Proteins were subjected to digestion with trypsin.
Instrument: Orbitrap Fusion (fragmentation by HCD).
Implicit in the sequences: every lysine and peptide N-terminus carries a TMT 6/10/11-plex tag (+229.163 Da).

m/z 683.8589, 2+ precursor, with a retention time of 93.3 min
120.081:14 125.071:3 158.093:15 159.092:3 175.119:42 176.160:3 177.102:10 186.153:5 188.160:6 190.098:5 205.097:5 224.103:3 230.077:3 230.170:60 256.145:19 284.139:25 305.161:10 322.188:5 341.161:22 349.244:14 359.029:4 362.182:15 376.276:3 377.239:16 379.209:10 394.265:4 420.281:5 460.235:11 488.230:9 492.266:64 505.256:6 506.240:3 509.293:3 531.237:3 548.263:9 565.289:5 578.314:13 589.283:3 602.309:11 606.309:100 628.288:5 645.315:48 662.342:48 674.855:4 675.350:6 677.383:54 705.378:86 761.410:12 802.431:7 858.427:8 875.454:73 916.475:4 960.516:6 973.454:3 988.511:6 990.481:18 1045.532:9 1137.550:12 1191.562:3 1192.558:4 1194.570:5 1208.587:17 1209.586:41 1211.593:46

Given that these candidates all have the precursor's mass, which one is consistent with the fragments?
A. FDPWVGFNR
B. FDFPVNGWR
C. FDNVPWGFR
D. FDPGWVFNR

C. Matched b and y ions stand at 5 for A, 5 for B, 15 for C and 5 for D.

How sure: 99%
Peak labels:
| m/z | ion |
|---|---|
| 120.081 | immonium F |
| 158.093 | y1-NH3 |
| 159.092 | immonium W |
| 175.119 | y1 |
| 177.102 | GF-CO internal |
| 205.097 | GF internal |
| 230.077 | DN internal |
| 230.170 | whole tag |
| 256.145 | PW-CO internal |
| 284.139 | PW internal |
| 305.161 | y2-NH3 |
| 322.188 | y2 |
| 341.161 | PWG internal |
| 349.244 | a1 |
| 362.182 | y3-NH3 |
| 377.239 | b1 |
| 379.209 | y3 |
| 488.230 | PWGF internal |
| 492.266 | b2 |
| 548.263 | y4-NH3 |
| 565.289 | y4 |
| 578.314 | a3 |
| 589.283 | b3-NH3 |
| 606.309 | b3 |
| 645.315 | y5-NH3 |
| 662.342 | y5 |
| 674.855 | precursor-H2O 2+ |
| 675.350 | precursor-NH3 2+ |
| 677.383 | a4 |
| 705.378 | b4 |
| 761.410 | y6 |
| 802.431 | b5 |
| 858.427 | y7-NH3 |
| 875.454 | y7 |
| 960.516 | a6 |
| 973.454 | y8-NH3 |
| 988.511 | b6 |
| 990.481 | y8 |
| 1045.532 | b7 |